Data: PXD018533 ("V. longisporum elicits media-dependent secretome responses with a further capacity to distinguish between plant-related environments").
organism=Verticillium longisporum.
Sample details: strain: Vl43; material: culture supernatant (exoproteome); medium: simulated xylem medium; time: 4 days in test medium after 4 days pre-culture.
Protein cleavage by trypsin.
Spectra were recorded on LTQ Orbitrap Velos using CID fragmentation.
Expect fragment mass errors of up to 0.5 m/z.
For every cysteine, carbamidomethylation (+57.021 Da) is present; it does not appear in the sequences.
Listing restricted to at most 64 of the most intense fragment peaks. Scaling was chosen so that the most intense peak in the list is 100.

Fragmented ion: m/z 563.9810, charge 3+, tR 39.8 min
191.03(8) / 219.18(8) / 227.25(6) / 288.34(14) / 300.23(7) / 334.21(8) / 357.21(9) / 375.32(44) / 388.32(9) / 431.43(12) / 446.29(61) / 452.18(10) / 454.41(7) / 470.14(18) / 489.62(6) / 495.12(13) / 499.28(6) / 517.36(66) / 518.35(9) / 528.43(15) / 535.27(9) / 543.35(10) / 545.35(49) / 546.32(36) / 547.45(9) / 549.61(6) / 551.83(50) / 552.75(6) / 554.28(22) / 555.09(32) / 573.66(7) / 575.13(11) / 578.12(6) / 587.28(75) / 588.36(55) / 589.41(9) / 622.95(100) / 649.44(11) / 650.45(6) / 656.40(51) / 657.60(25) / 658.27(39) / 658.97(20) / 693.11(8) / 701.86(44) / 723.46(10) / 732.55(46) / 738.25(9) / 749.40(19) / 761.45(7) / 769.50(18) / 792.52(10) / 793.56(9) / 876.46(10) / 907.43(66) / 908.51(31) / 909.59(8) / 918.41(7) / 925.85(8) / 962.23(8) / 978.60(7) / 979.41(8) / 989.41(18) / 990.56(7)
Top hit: IIAGGYSQGAALAAASIR
Estimated probability: 99%
Mods: none
Formula: C74H124N22O23
Matched intensity: 53%
Neutral mass: 1688.921 Da
Stretches of unproven order: A3-A10, I17-R18
Annotation: b(2) (227.25) | y(2) (288.34) | y(3) (375.32) | y(4) (446.29) | y(5)-H2O (499.28) | y(5) (517.36) | y(5) isotope (518.35) | b(12) 2+ (551.83) | b(13) 2+ (587.28) | y(6) (588.36) | y(6) isotope (589.41) | b(14) 2+ (622.95) | b(15)-H2O 2+ (649.44) | b(15) 2+ (658.27) | b(16)-H2O 2+ (693.11) | b(16) 2+ (701.86) | y(16)-H2O 2+ (723.46) | y(16) 2+ (732.55) | b(17)-H2O 2+ (749.40) | b(10) (918.41) | b(11) (989.41) | b(11) isotope (990.56)